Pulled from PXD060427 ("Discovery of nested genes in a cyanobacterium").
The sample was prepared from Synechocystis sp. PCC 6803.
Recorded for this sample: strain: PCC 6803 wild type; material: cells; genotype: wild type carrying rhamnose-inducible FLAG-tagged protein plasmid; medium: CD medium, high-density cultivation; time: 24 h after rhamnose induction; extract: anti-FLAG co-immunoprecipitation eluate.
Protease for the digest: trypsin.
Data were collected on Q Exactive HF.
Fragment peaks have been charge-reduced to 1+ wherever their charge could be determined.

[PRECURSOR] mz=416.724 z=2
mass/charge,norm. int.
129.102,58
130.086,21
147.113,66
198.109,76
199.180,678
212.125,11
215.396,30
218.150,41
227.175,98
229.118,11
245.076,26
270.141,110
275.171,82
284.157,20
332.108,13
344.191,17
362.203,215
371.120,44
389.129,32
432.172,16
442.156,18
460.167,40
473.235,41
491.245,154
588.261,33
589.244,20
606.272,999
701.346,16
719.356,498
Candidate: IIDESGAK
Probability: 99%
Close rivals: none
Modifications: none; Calculated mass: 831.4338 Da; From protein: Membrane-associated protein slr1513 (slr1513, P73954); Protein positions: 23-30; Neutral mass: 831.433 Da; Residues whose order the peaks leave open: none
Ions assigned:
* 606.272 = y_6
* 199.180 = a_2
* 719.356 = y_7
* 362.203 = y_4
* 491.245 = y_5
* 227.175 = b_2
* 275.171 = y_3
* 147.113 = y_1
* 129.102 = y_1-H2O
* 218.150 = y_2
* 473.235 = y_5-H2O
* 588.261 = y_6-H2O
* 389.129 = internal DESG
* 245.076 = internal DE
* 130.086 = y_1-NH3
* 589.244 = y_6-NH3
* 344.191 = y_4-H2O
* 701.346 = y_7-H2O
* 332.108 = internal DES
* 229.118 = internal ID